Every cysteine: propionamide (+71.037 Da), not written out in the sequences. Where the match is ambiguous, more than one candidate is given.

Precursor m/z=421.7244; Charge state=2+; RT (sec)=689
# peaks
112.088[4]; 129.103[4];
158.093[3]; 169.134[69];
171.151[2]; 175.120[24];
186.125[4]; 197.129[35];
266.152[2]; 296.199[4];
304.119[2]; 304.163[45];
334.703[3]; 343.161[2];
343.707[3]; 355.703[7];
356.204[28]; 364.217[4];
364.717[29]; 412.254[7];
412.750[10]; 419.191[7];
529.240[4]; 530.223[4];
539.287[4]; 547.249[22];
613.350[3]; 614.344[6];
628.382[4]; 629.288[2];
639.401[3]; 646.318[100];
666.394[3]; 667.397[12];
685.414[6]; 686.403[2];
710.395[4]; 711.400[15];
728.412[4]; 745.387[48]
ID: PVVQDER [99%]
Modified residues: none; Chemical formula: C35H59N11O13; Mass error: +5.8 ppm; Explained intensity: 69%; Bonds covered: 6 of 6; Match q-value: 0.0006; Observed mass: 841.434 Da; Peptide ends: one end was not made by the enzyme; Residues the ladder does not order: none
Ion assignments:
175.120 y1
304.163 y2
419.191 y3
547.249 y4
646.318 y5
745.387 y6
197.129 b2
296.199 b3
539.287 b5
158.093 y1-NH3
529.240 y4-H2O
530.223 y4-NH3
629.288 y5-NH3
169.134 a2
343.161 internal VQD
112.088 Imm-R-NH3

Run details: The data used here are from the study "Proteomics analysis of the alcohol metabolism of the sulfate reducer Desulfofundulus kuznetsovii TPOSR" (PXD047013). Taxonomy: Desulfofundulus sp. TPOSR. Sample conditions: strain: TPOSR (DSM 110707); genome: GCF_011393055.1; material: cells; treatment: lactate (20 mM) as electron donor; time: mid-exponential phase. Cleavage enzyme: trypsin. MS2 spectra: HCD, acquired on Orbitrap Exploris 480.